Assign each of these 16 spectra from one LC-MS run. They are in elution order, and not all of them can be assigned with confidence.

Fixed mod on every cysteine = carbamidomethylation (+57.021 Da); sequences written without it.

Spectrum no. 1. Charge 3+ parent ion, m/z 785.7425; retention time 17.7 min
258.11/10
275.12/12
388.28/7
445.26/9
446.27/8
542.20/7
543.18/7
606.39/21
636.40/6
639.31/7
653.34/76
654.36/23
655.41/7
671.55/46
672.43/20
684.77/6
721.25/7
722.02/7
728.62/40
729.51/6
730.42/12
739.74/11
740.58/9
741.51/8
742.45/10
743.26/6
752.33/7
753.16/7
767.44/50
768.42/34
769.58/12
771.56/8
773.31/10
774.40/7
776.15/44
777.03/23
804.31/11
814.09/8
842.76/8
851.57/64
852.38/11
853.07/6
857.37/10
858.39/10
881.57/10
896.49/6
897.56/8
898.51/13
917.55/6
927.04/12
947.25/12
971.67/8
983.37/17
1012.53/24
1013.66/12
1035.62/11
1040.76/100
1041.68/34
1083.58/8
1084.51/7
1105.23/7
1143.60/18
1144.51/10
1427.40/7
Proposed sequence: KRPVGDPFDAKTEQGPQIDQK via the M+1 peak
ID confidence: 0.99
Explained peaks: 258.11 (y2-NH3), 275.12 (y2), 542.20 (b10(2+)), 606.39 (b11(2+) or y16(3+)), 653.34 (b6), 654.36 (b6 isotope), 671.55 (y12(2+)), 767.44 (y7-H2O), 814.09 (b15(2+)), 851.57 (y15(2+)), 896.49 (y8-NH3), 897.56 (b8), 917.55 (b17-H2O(2+)), 983.37 (b18(2+)), 1012.53 (b9), 1013.66 (b9 isotope), 1035.62 (y19(2+)), 1040.76 (b19(2+)), 1083.58 (b10), 1143.60 (y10), 1144.51 (y10 isotope)

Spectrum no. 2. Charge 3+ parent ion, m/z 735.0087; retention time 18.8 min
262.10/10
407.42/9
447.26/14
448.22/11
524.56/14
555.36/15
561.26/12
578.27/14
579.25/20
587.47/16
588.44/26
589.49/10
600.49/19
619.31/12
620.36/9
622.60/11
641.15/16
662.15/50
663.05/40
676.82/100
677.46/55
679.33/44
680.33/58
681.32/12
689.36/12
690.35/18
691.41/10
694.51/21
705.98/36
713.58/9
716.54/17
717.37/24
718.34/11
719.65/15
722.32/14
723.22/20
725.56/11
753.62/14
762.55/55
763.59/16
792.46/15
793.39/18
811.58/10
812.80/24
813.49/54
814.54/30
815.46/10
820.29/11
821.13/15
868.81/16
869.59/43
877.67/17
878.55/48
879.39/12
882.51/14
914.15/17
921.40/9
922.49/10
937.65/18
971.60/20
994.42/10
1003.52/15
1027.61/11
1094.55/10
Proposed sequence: VTKPHLCSADGDEITMAN(deam)SR
ID confidence: 0.95
Explained peaks: 262.10 (y2), 555.36 (b10(2+)), 561.26 (y5-H2O), 579.25 (y5), 641.15 (y12(2+) or b12(2+)), 680.33 (y6), 681.32 (y6 isotope), 705.98 (b13(2+)), 762.55 (b14(2+)), 793.39 (y7), 821.13 (y15(2+)), 869.59 (b16-H2O(2+)), 878.55 (b16(2+)), 914.15 (b17(2+)), 922.49 (y8), 971.60 (b18(2+)), 994.42 (b9), 1094.55 (y10)

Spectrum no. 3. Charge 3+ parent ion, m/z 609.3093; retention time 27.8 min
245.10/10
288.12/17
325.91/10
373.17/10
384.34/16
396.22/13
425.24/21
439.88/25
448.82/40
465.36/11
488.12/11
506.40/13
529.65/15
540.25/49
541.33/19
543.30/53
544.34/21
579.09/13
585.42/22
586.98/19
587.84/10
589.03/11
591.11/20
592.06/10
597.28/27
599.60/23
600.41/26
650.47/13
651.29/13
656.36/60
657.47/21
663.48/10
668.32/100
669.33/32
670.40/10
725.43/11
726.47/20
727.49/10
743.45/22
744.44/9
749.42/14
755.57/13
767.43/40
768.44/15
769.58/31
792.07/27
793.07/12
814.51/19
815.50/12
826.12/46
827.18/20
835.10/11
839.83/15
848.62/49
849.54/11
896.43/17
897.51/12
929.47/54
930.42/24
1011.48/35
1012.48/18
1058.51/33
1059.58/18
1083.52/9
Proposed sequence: RAPAFLSADEVQDHLR via the M+1 peak
ID confidence: 0.80
Other candidates: RAPAFLSADEVQ(deam)DHLR (confidence 0.05)
Explained peaks (best match): 288.12 (y2), 384.34 (y6(2+)), 396.22 (b4), 425.24 (y3), 448.82 (y7(2+)), 465.36 (b9(2+)), 506.40 (y8(2+)), 540.25 (y4), 541.33 (y4 isotope), 543.30 (b5), 544.34 (b5 isotope), 585.42 (y10(2+)), 651.29 (y5-NH3), 656.36 (b6), 657.47 (b6 isotope), 668.32 (y5), 669.33 (y5 isotope), 725.43 (b7-H2O), 743.45 (b7), 744.44 (b7 isotope), 749.42 (y6-H2O), 767.43 (y6), 768.44 (y6 isotope), 769.58 (b14(2+)), 814.51 (b8), 815.50 (b8 isotope), 826.12 (b15(2+)), 835.10 (y15(2+)), 896.43 (y7), 929.47 (b9), 930.42 (b9 isotope), 1011.48 (y8), 1012.48 (y8 isotope), 1058.51 (b10), 1059.58 (b10 isotope)

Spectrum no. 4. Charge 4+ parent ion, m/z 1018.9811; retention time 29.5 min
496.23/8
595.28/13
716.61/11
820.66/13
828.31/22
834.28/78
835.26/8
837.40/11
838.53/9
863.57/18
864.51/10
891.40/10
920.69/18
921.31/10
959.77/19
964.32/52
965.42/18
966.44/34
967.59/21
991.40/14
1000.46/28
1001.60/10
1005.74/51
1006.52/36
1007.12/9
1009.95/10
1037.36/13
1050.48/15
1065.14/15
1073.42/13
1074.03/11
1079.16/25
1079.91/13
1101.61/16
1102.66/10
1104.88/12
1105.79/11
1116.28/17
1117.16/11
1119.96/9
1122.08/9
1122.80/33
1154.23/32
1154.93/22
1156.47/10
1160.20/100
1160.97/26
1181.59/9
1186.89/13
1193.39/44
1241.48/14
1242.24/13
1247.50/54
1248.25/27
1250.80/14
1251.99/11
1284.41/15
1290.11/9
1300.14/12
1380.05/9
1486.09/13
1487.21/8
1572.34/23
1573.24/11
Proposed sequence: GFQYVLESDHHSGDYKHFREWGSHAHTFQVQSVR via the M+1 peak
ID confidence: 0.98
Explained peaks: 496.23 (b4), 595.28 (b5), 834.28 (y20(3+)), 837.40 (b7), 863.57 (y7), 864.51 (y7 isotope), 920.69 (y23(3+)), 964.32 (y8), 965.42 (y8 isotope), 966.44 (y24(3+)), 1101.61 (y9), 1102.66 (y9 isotope), 1104.88 (y18(2+)), 1160.20 (y29(3+) or y19-H2O(2+)), 1193.39 (y30(3+)), 1247.50 (y31(3+)), 1250.80 (y20(2+)), 1290.11 (y32(3+)), 1380.05 (y23(2+)), 1486.09 (b25(2+))

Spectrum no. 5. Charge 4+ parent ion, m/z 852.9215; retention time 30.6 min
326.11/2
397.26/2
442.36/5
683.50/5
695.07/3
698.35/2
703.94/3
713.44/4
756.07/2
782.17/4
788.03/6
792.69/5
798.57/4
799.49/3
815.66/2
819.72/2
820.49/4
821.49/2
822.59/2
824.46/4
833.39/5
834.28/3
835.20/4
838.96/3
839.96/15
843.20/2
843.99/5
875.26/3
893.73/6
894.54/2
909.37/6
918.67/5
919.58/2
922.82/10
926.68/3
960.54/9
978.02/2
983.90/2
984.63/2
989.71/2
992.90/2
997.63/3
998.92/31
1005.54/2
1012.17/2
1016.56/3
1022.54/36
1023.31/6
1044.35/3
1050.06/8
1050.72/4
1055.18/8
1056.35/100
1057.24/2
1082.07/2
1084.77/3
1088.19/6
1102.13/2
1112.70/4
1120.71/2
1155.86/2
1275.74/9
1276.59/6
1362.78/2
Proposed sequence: NQTADLSKPGSAESWSWHNAKDAQDQIPVVK via the M+1 peak
ID confidence: 0.99
Explained peaks: 442.36 (y4), 683.50 (y6), 798.57 (y7), 918.67 (y16(2+)), 922.82 (y25(3+)), 926.68 (y8), 960.54 (y26(3+)), 997.63 (y9), 998.92 (y27(3+)), 1022.54 (y28(3+)), 1050.06 (y29-H2O(3+)), 1056.35 (y29(3+)), 1084.77 (b20(2+)), 1112.70 (y10), 1275.74 (y23(2+))

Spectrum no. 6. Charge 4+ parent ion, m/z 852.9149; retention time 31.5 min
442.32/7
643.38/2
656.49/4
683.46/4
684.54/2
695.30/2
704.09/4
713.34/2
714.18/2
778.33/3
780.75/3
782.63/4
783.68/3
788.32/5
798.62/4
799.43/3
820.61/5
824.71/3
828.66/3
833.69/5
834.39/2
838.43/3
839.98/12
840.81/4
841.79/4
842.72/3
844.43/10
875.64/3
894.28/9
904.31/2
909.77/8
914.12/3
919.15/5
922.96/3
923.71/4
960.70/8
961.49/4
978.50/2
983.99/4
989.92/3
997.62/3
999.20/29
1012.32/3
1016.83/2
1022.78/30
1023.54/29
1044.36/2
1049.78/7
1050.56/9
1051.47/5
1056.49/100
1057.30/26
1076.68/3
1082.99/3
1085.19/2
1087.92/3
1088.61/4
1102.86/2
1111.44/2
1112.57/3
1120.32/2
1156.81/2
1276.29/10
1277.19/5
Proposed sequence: NQTADLSKPGSAESWSWHN(deam)AKDAQDQIPVVK
ID confidence: 0.90
Explained peaks: 442.32 (y4), 643.38 (b6), 683.46 (y6), 684.54 (y6 isotope), 875.64 (y15(2+)), 909.77 (b25(3+) or y16-H2O(2+)), 919.15 (y16(2+)), 997.62 (y9), 999.20 (y27(3+)), 1022.78 (y28(3+)), 1050.56 (y29-H2O(3+) or y29-NH3(3+)), 1056.49 (y29(3+)), 1112.57 (y10), 1276.29 (y23(2+))

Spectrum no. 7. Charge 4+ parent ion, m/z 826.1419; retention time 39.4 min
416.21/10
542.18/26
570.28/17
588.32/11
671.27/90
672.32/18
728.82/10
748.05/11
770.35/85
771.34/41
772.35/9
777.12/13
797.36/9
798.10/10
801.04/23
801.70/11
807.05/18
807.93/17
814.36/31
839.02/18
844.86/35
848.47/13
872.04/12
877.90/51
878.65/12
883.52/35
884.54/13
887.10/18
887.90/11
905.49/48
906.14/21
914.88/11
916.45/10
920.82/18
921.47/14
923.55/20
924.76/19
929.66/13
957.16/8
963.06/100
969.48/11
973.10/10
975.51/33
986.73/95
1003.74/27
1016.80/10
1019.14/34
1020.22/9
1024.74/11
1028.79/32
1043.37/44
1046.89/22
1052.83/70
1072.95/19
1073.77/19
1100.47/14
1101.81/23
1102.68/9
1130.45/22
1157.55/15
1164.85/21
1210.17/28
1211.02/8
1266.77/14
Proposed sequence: SSGLATAPAPGPERN(deam)HATAEDLGGCLVEYMTK
ID confidence: 0.35
Other candidates: SSGLATAPAPGPER(cit)NHATAEDLGGCLVEYMTK (confidence 0.10); other (confidence 0.55)
Explained peaks (best match): 416.21 (b5), 542.18 (y4), 570.28 (b7-H2O), 588.32 (b7), 671.27 (y5), 672.32 (y5 isotope), 770.35 (y6), 771.34 (y6 isotope), 844.86 (b26(3+)), 877.90 (b27(3+)), 883.52 (y7), 884.54 (y7 isotope), 905.49 (y25(3+)), 963.06 (y27(3+)), 975.51 (b29(3+)), 986.73 (y28(3+)), 1016.80 (b21(2+)), 1019.14 (b30(3+)), 1043.37 (y8), 1052.83 (b31(3+)), 1072.95 (b22(2+)), 1100.47 (y9), 1101.81 (b23(2+)), 1157.55 (y10), 1210.17 (b25(2+)), 1266.77 (b26(2+))

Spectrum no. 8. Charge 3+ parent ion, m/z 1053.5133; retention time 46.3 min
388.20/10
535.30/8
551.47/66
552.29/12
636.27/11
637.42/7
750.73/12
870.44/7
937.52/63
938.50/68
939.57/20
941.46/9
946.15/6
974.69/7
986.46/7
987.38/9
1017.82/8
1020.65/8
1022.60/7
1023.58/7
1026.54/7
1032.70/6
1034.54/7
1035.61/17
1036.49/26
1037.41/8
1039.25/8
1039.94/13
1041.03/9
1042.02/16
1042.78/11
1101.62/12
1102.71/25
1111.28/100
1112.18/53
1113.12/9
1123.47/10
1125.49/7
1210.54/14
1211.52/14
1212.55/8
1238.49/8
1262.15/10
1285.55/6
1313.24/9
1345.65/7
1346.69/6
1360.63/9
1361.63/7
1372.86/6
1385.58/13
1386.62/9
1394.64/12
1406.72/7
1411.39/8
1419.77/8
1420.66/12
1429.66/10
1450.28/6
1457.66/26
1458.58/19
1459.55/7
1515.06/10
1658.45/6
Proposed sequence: RYRLPSNVDQSALSCSLSADGMLTFSGPK via the M+1 peak
ID confidence: 0.15
Other candidates: RYRLPSNVDQ(deam)SALSCSLSADGMLTFSGPK (confidence 0.10); R(cit)YRLPSNVDQSALSCSLSADGMLTFSGPK (confidence 0.10); RYRLPSN(deam)VDQSALSCSLSADGMLTFSGPK (confidence 0.10); other (confidence 0.55)
Explained peaks (best match): 388.20 (y4), 535.30 (y5), 551.47 (b9(2+)), 636.27 (y6), 870.44 (b7-NH3), 937.52 (y9), 974.69 (b17(2+)), 986.46 (b8), 1034.54 (y10-H2O), 1035.61 (y10-NH3), 1101.62 (b9), 1111.28 (b20(2+)), 1123.47 (y11), 1210.54 (y12), 1285.55 (y25(2+)), 1385.58 (b25(2+)), 1419.77 (y27(2+)), 1420.66 (b26-NH3(2+) or b26-H2O(2+)), 1429.66 (b26(2+)), 1457.66 (b27(2+))

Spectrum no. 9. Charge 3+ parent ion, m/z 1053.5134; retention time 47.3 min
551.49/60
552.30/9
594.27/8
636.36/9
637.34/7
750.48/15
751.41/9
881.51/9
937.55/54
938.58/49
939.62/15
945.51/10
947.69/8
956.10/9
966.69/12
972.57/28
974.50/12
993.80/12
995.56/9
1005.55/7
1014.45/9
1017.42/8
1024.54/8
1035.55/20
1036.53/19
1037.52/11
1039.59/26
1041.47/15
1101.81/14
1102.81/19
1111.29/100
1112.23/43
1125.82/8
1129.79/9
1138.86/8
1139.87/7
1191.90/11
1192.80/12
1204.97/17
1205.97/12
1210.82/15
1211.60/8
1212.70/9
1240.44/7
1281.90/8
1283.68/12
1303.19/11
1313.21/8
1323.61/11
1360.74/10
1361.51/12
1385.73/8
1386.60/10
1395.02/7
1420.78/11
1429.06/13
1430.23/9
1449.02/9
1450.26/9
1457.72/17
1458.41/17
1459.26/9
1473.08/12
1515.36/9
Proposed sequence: not identified

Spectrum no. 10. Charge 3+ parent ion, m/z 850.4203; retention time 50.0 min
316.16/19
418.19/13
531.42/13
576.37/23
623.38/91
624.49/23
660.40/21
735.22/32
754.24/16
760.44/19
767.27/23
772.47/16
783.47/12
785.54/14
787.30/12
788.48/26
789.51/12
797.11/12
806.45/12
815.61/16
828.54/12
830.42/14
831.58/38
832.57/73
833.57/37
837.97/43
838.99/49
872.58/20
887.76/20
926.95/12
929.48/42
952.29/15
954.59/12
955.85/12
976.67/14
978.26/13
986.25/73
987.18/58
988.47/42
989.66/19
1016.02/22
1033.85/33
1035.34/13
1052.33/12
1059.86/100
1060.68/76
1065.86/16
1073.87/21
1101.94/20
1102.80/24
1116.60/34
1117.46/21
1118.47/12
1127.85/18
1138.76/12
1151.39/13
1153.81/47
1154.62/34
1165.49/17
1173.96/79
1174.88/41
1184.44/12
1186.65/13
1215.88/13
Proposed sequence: CNAHYNLQN(deam)AFNLAEKELGLTK
ID confidence: 0.55
Other candidates: CNAHYNLQ(deam)NAFNLAEKELGLTK (confidence 0.25); CNAHYNLQNAFN(deam)LAEKELGLTK (confidence 0.15)
Explained peaks (best match): 418.19 (y4), 531.42 (y5), 660.40 (y6), 760.44 (b6), 772.47 (b13-H2O(2+)), 788.48 (y7), 789.51 (y7 isotope), 838.99 (y15(2+)), 872.58 (b15-H2O(2+)), 988.47 (y9), 989.66 (y9 isotope), 1033.85 (y18(2+)), 1102.80 (y19(2+)), 1116.60 (b9), 1117.46 (b9 isotope), 1151.39 (b20(2+)), 1215.88 (y11)

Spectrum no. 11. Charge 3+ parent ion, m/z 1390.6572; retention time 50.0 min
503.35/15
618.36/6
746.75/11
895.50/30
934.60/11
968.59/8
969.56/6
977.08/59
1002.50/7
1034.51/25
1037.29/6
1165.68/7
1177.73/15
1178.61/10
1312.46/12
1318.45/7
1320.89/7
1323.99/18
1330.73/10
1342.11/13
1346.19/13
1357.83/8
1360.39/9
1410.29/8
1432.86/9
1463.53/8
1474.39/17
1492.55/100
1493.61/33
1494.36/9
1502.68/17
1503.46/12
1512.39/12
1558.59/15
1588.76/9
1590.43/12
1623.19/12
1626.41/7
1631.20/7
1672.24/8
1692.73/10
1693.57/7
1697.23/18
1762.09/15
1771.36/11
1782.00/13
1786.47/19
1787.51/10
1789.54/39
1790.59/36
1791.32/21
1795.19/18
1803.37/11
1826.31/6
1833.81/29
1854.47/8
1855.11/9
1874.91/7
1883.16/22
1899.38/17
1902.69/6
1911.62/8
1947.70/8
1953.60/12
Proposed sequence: VTLFEGENFQGCKFELSDDYPSLPSMGWTSKDVGSLK via the M+1 peak
ID confidence: 0.99
Explained peaks: 503.35 (y5), 618.36 (y6), 746.75 (y14(2+) or b13-H2O(2+)), 895.50 (y17(2+)), 934.60 (y9), 977.08 (y18(2+)), 1034.51 (y19(2+)), 1037.29 (b9), 1320.89 (y24-H2O(2+)), 1492.55 (y14), 1493.61 (y14 isotope), 1502.68 (y27(2+)), 1631.20 (y29-H2O(2+)), 1692.73 (y16), 1693.57 (y16 isotope), 1697.23 (y30(2+)), 1762.09 (y31(2+)), 1786.47 (b15), 1787.51 (b15 isotope), 1789.54 (y17), 1790.59 (y17 isotope), 1833.81 (b32(2+)), 1855.11 (y33(2+)), 1883.16 (b33(2+)), 1902.69 (b34-H2O(2+)), 1911.62 (b34(2+))

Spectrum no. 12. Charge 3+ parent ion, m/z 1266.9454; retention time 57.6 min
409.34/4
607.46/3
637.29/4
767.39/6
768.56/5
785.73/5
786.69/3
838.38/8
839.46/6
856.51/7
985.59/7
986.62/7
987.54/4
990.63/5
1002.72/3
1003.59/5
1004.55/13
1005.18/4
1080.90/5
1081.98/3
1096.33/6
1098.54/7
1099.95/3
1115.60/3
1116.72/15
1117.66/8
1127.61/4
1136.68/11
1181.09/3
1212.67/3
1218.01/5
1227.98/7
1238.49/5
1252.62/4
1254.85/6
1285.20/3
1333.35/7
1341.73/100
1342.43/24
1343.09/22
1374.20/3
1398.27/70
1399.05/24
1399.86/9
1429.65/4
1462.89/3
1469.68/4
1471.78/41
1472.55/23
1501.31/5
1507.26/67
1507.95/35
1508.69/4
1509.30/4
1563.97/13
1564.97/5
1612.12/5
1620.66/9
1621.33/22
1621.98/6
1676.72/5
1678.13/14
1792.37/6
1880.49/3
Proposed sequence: TLTEINIAFLPYESQVYSLDSADSFQSFYSPHK via the M+1 peak
ID confidence: 0.90
Explained peaks: 838.38 (b8-H2O), 856.51 (b8), 985.59 (b9-H2O), 986.62 (b9-NH3), 987.54 (b9-NH3 isotope), 1003.59 (b9), 1116.72 (b10), 1117.66 (b10 isotope), 1341.73 (y23(2+)), 1398.27 (y24(2+)), 1462.89 (y25-H2O(2+)), 1471.78 (y25(2+)), 1507.26 (y26(2+)), 1563.97 (y27(2+)), 1620.66 (y28(2+)), 1792.37 (y31(2+))

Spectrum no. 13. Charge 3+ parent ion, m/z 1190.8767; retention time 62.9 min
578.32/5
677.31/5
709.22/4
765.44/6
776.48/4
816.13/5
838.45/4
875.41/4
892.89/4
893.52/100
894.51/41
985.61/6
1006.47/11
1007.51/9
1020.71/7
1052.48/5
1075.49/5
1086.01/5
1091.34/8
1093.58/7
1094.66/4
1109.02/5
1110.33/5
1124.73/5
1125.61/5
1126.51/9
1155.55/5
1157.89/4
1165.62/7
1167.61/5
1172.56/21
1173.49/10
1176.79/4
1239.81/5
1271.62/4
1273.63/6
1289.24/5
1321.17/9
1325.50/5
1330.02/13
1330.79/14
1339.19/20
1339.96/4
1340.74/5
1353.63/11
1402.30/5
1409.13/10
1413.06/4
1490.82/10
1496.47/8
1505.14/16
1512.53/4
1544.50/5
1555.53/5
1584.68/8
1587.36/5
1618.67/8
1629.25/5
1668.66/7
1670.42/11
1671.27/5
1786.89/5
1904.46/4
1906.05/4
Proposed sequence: VTLFEGENFQGCKFELSDDYPSLPSMGWTSK via the M+1 peak
ID confidence: 0.85
Other candidates: other (confidence 0.15)
Explained peaks: 578.32 (y5), 677.31 (y12(2+)), 709.22 (y6), 776.48 (b7), 875.41 (y8-H2O), 893.52 (y8), 894.51 (y8 isotope), 1006.47 (y9), 1007.51 (y9 isotope), 1075.49 (y10-H2O), 1093.58 (y10), 1109.02 (b19(2+)), 1172.56 (y11-H2O), 1173.49 (y11-H2O isotope), 1273.63 (b22-H2O(2+)), 1330.02 (b23-H2O(2+)), 1339.19 (b23(2+)), 1340.74 (y23(2+)), 1353.63 (y12), 1490.82 (y26(2+)), 1496.47 (b26(2+)), 1618.67 (b28(2+)), 1786.89 (b15)

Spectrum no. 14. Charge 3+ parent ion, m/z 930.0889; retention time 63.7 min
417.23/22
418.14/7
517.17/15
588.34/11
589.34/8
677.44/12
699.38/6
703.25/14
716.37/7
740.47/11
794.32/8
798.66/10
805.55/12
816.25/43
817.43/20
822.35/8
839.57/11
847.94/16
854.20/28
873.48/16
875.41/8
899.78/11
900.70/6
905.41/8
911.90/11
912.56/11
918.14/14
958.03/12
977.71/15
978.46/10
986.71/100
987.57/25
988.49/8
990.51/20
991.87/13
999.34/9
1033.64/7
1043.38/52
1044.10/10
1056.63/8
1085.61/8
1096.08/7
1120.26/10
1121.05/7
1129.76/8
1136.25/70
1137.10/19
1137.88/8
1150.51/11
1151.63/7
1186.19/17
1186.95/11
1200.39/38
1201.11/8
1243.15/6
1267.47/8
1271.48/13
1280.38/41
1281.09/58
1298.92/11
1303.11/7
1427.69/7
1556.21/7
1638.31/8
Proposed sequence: VECGAWIGYEHTSFCGQ(deam)QFILER
ID confidence: 0.45
Other candidates: VECGAWIGYEHTSFCGQQFILER via the M+1 peak (confidence 0.05); VECGAWIGYEHTSFCGQQ(deam)FILER (confidence 0.05); other (confidence 0.45)
Explained peaks (best match): 417.23 (y3), 418.14 (y3 isotope), 517.17 (b5), 677.44 (y5), 703.25 (b6), 805.55 (y6), 816.25 (b7), 817.43 (b7 isotope), 854.20 (y21(3+)), 873.48 (b8), 899.78 (b15(2+)), 986.71 (y16(2+)), 1043.38 (y17(2+)), 1056.63 (b18(2+)), 1136.25 (y18(2+)), 1200.39 (y20(2+)), 1243.15 (b21(2+)), 1280.38 (y21(2+))

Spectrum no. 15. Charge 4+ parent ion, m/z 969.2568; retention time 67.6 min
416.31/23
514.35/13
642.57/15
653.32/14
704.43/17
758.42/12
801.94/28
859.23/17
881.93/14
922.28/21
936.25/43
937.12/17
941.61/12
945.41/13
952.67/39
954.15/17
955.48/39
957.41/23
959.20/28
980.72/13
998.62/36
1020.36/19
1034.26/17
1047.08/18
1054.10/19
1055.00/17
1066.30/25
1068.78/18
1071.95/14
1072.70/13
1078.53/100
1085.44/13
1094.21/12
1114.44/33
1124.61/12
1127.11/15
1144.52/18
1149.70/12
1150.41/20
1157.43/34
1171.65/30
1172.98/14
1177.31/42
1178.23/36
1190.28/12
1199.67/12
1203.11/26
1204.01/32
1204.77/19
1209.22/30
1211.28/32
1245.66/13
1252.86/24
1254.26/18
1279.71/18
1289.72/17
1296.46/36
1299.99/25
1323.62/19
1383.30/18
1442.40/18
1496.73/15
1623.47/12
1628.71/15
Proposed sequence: VFDKYMTISGFQIEETIDRETSGNLENLLLAVVK via the M+1 peak
ID confidence: 0.90
Explained peaks: 416.31 (y4), 642.57 (y6), 653.32 (b5), 801.94 (b20(3+)), 936.25 (y17(2+)), 945.41 (b16(2+)), 959.20 (y26(3+) or b25(3+)), 998.62 (y9 or b8), 1085.44 (b9), 1124.61 (b10-H2O), 1177.31 (b31(3+)), 1252.86 (b21(2+)), 1289.72 (b11), 1296.46 (b22(2+))

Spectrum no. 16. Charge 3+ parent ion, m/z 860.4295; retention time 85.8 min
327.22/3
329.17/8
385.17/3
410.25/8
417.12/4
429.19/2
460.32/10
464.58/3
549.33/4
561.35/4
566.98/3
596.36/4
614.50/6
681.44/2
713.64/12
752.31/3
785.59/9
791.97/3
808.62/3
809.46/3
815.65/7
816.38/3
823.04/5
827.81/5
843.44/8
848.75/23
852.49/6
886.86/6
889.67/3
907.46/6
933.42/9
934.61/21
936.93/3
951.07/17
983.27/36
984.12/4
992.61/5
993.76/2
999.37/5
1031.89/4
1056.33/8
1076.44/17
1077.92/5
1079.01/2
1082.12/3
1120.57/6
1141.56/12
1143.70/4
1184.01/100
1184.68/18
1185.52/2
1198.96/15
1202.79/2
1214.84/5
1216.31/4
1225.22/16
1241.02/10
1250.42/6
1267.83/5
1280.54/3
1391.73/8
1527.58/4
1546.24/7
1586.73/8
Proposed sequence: not identified

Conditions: Sample: Rattus norvegicus. The sample: strain: Brown Norway; material: retina. The proteins had been digested by trypsin. Spectra from LTQ Orbitrap Velos. Expect fragment mass errors of up to 0.5 m/z.